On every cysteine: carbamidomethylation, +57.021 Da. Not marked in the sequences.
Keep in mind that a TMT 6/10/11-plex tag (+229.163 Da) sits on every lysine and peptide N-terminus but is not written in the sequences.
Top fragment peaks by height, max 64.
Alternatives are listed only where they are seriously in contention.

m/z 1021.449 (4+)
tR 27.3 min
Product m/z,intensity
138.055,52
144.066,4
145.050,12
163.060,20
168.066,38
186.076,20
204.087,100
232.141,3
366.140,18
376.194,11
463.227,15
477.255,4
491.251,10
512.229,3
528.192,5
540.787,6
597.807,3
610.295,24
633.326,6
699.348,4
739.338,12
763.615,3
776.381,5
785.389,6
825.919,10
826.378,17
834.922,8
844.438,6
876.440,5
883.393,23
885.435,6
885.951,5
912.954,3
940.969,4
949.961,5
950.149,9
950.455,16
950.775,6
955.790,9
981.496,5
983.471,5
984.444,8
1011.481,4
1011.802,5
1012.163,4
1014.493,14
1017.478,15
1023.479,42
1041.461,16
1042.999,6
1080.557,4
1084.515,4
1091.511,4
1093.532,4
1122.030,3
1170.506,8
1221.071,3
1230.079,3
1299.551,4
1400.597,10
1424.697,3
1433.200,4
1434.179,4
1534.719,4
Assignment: MHQAFHVN(+1216.42)ATVTEEGTGSEFSGSGR isolated at M+1 - very likely
Modifications: an N-glycan of composition HexNAc2Hex5 on N8
Chemical formula: C164[13C]4H262N37[15N]O77S
Matched intensity: 71%
Bonds covered: 17 of 24
Residues whose order the peaks leave open: M1-F5, T10-V11, G22-S23, G24-R25
Peak identities: 138.06 [HexNAc fragment oxonium], 144.07 [HexNAc fragment oxonium], 168.07 [HexNAc-2H2O oxonium], 186.08 [HexNAc-H2O oxonium], 204.09 [HexNAc oxonium], 232.14 [y2], 366.14 [HexHexNAc oxonium], 376.19 [y4], 463.23 [y5], 491.25 [b6++], 512.23 [y11-H2O++], 528.19 [Hex2HexNAc oxonium], 540.79 [b7++], 597.81 [b8++], 610.30 [y6], 633.33 [b9++], 739.34 [y7], 826.38 [y8], 844.44 [b5], 883.39 [y9], 912.95 [b14++], 955.79 [Y0+++], 981.50 [b6], 983.47 [b16-NH3++], 984.44 [y10], 1023.48 [Y1+++], 1041.46 [y11], 1080.56 [b7], 1170.51 [y12], 1299.55 [y13], 1400.60 [y14], 1534.72 [Y1++]

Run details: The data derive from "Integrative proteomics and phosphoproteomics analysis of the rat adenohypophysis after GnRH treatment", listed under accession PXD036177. The origin of the sample is Rattus norvegicus. Sample details: material: adenohypophysis; multiplexed conditions: negative control and GnRH (gonadorelin) treated. The sample was digested using trypsin. Data were collected with HCD fragmentation on Q Exactive HF.